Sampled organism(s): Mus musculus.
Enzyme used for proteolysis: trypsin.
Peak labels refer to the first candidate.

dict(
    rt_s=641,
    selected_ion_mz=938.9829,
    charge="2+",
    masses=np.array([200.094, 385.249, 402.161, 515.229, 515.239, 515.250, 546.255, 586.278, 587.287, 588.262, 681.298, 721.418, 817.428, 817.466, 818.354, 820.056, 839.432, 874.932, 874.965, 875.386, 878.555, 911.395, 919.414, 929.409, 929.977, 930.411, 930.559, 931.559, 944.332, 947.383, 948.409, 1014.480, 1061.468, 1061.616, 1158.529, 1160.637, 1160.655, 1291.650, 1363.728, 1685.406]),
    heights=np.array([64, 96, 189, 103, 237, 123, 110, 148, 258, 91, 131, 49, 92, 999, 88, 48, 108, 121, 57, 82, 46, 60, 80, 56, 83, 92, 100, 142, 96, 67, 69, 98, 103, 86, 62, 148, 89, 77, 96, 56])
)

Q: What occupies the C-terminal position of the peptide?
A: Arginine, written R.

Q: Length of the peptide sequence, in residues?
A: 17 residues.

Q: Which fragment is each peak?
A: 385.25 y3 | 402.16 b4 | 515.25 b5 | 586.28 b6 | 817.47 y7 | 839.43 y15^2 | 874.97 y16^2 | 929.41 b9-H2O | 929.98 prec-H2O^2 | 930.56 y8 | 1160.64 y10

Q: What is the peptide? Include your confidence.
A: [+57.0215]-AASDIAMTELPPTHPIR
Certainty: highly likely
Alternatives: n/a

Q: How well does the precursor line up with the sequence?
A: From the calculated m/z, 938.9829, an error of 0.0 ppm follows.

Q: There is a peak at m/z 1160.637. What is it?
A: m/z 1160.637 represents y10, namely the last 10 residues (TELPPTHPIR), charge 1+.

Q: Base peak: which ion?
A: The ion y7 accounts for m/z 817.466: the last 7 residues (PPTHPIR), charge 1+.

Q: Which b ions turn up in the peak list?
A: b4, b5 and b6.